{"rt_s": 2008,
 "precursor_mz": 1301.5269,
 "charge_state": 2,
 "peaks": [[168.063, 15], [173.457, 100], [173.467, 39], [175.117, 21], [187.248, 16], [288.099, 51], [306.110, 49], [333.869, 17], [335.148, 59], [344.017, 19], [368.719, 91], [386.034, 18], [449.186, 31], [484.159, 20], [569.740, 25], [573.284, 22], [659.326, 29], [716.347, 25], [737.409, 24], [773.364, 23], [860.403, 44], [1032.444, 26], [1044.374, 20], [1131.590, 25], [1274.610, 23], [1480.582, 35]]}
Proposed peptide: SSMVC[+57.0215]AGGDGVTSSC[+57.0215]NGDSGGPLNC[+57.0215]R
Chance of being right: 0.90
Modifications: carbamidomethylation on C5, carbamidomethylation on C15 and carbamidomethylation on C25
Theoretical neutral mass: 2601.0312 Da
Explained intensity: 45%
Bonds covered: 10 of 25
Precursor neutral mass: 2601.039 Da
Residues whose order the peaks leave open: S1-M3, V4-T12, S13-N16, G17-D18, P22-L23
Labelled peaks: {"175.12": "y1", "335.15": "y2", "449.19": "y3", "659.33": "y5", "716.35": "y6", "773.36": "y7", "860.40": "y8", "1032.44": "y10", "1480.58": "y14", "306.11": "b3", "288.10": "b3-H2O"}

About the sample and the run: Digested with trypsin. Spectra from Orbitrap Fusion, fragmentation method HCD.